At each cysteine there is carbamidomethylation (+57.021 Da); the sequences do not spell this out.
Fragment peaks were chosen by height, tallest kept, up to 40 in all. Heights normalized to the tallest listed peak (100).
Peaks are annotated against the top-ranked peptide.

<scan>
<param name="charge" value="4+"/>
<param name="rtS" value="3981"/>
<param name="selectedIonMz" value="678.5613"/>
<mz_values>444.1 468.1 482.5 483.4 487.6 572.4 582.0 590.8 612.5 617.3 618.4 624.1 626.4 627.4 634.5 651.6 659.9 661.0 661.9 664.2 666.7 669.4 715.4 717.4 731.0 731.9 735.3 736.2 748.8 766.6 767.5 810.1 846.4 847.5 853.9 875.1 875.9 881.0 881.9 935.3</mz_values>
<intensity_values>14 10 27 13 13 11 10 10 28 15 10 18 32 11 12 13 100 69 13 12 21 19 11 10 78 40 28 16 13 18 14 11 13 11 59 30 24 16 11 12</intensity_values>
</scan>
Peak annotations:
m/z 731.0: y12^2+
m/z 766.6: y13^2+
m/z 875.1: y15^2+
m/z 659.9: y17^3+
m/z 468.1: b5
m/z 735.3: b8
m/z 482.5: b10^2+
m/z 590.8: b12^2+
m/z 626.4: b13^2+
m/z 717.4: b8-18
m/z 736.2: b8 M+1
Candidates, best first:
* AN[Deamidated]SGHPGLPMGCAPMGHILYDEVMR 0.80

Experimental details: Cleaved with trypsin. Ion dissociation was performed by CID. Low-resolution MS/MS; allow 0.5 m/z on fragment masses.